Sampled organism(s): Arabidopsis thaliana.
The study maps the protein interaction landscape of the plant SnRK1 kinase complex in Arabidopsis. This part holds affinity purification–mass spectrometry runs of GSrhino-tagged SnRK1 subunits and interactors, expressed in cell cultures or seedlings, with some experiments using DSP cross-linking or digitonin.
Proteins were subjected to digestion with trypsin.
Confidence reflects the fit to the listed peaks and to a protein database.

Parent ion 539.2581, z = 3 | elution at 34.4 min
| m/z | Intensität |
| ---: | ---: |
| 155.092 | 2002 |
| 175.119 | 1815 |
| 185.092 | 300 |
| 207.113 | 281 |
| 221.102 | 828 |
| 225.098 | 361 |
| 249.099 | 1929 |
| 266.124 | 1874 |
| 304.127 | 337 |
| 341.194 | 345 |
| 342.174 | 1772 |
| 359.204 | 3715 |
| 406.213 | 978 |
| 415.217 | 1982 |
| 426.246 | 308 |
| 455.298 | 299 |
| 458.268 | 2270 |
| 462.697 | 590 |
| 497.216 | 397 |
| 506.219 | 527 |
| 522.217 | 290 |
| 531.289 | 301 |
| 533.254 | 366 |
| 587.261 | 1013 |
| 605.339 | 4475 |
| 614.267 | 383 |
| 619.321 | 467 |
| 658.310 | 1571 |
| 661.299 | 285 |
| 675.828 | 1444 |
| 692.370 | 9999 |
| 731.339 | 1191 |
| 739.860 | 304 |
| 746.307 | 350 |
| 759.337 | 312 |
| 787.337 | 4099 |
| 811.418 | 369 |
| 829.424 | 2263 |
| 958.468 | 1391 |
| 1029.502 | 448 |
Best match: HQSSFAEHSFVPSR (prob. 99%)
PTMs: none | Chemical formula: C71H102N22O22 | Monoisotopic mass: 1614.7539 Da | Error: -0.9 ppm | Share of listed intensity explained: 86% | Order not shown by the fragments: S3-F5, P12-S13
Annotated peaks: y1 175.12, internal PS 185.09, internal HS 225.10, b2-NH3 249.10, b2 266.12, y3-H2O 341.19, y3-NH3 342.17, y3 359.20, y7-H2O 2+ 406.21, y7 2+ 415.22, y4 458.27, b8 2+ 462.70, b9-H2O 2+ 497.22, b9 2+ 506.22, precursor-H2O 3+ 533.25, b5 587.26, y5 605.34, y12 2+ 675.83, y6 692.37, y13-NH3 2+ 731.34, y13 2+ 739.86, a7 759.34, b7 787.34, y7-H2O 811.42, y7 829.42, y8 958.47, y9 1029.50